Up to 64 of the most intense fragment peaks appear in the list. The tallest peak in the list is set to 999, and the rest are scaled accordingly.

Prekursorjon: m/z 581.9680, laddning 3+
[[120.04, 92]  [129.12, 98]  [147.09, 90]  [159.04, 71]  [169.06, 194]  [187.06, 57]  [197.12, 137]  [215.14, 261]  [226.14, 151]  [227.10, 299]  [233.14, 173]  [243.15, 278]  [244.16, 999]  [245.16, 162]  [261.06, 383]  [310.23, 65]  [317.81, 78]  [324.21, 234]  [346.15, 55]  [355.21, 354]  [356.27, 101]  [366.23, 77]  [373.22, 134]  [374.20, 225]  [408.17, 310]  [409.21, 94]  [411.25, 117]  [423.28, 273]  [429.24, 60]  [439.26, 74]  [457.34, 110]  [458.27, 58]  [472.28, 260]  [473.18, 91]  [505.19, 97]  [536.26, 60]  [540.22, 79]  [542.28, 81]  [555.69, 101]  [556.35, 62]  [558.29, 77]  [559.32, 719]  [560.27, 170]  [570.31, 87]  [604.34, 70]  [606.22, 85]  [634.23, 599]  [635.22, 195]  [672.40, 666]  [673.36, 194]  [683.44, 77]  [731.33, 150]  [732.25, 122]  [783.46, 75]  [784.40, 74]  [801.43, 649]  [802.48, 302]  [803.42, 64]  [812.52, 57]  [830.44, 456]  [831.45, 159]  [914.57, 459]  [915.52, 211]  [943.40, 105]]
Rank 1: MEFPEPVIELSVEPK
Estimated probability: 0.99
Chemical formula: C80H126N16O25S
Monoisotopic mass: 1742.8801 Da
Backbone bonds with an ion: 13 of 14
Ions assigned: y1 +K at 147.09; y2 +P at 244.16; y3 +E at 373.22; y3 2+ at 187.06; y4 +V at 472.28; y5 +S at 559.32; y6 +L at 672.40; y7 +E at 801.43; y8 +I at 914.57; y10 2+ +PV at 555.69; b2 +ME at 261.06; b3 +F at 408.17; b4 +P at 505.19; b5 +E at 634.23; b6 +P at 731.33; b7 +V at 830.44; b8 +I at 943.40; y1-H2O at 129.12; y2-H2O at 226.14; y2-NH3 at 227.10; y3-H2O at 355.21; y5-NH3 at 542.28; y7-H2O at 783.46; b2-H2O at 243.15; a2 at 233.14; a5 at 606.22; Imm-F at 120.04; y3-H2O iso1 at 356.27; b3 iso1 at 409.21; y4 iso1 at 473.18; y5 iso1 at 560.27; b5 iso1 at 635.22; y6 iso1 at 673.36; y7 iso1 at 802.48; b7 iso1 at 831.45; y8 iso1 at 915.52

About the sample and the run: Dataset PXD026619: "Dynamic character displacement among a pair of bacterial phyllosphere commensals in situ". Species in the dataset: Rhizobium sp. Leaf68 and Sphingomonas sp. Leaf257. Peptides were generated by digestion with trypsin. Fragmentation was carried out by HCD, with Orbitrap Fusion as the instrument. Fragment masses are of low resolution, good to about 0.5 m/z.